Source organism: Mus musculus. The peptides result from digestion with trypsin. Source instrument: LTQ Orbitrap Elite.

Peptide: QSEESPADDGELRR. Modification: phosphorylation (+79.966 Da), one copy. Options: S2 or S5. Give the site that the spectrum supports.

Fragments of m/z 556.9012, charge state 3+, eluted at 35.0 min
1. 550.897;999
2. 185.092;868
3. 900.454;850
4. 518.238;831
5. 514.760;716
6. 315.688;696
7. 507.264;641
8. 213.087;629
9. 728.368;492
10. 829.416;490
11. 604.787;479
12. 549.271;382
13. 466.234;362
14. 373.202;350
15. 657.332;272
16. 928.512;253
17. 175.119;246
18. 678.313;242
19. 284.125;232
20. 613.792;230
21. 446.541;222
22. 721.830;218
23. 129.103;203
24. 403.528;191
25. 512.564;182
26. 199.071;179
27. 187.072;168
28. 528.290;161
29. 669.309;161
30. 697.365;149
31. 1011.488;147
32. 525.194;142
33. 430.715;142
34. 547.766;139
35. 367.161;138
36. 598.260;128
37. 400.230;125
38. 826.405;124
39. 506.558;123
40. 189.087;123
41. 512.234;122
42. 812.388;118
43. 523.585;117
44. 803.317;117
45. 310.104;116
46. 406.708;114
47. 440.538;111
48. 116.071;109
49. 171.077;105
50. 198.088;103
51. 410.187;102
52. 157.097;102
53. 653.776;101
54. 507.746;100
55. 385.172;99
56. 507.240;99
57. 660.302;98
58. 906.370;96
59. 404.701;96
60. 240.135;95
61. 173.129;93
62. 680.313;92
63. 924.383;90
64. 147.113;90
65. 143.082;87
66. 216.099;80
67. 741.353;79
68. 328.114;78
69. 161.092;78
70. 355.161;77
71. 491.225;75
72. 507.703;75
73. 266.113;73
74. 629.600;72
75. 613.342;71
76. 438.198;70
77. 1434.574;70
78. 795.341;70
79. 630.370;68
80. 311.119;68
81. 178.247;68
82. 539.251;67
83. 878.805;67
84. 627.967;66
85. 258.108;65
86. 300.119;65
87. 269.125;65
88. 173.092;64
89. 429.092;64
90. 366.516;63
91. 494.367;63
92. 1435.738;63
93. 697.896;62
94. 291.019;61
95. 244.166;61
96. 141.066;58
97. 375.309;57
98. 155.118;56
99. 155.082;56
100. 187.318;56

Position of the modification: S5. Written out: QSEES[+79.9663]PADDGELRR. Evidence: b2 at 216.099 and y10^2+ at 598.260. Fits S5. Does not fit S2.

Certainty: secure
Explained peaks:
m/z 550.90: prec-H2O^3+
m/z 514.76: y9^2+
m/z 315.69: y5^2+
m/z 728.37: y6-NH3
m/z 549.27: y10-H3PO4^2+
m/z 466.23: y8^2+
m/z 373.20: y6^2+
m/z 175.12: y1
m/z 678.31: y12-H3PO4^2+
m/z 284.13: int(PAD)
m/z 613.79: y11-H3PO4^2+
m/z 721.83: y13-H3PO4^2+
m/z 199.07: b2-NH3
m/z 1011.49: y9-NH3
m/z 430.72: y7^2+
m/z 598.26: y10^2+
m/z 198.09: b2-H2O
m/z 653.78: y11-H2O^2+
m/z 216.10: b2
m/z 328.11: b3-NH3
m/z 613.34: y5-NH3
m/z 630.37: y5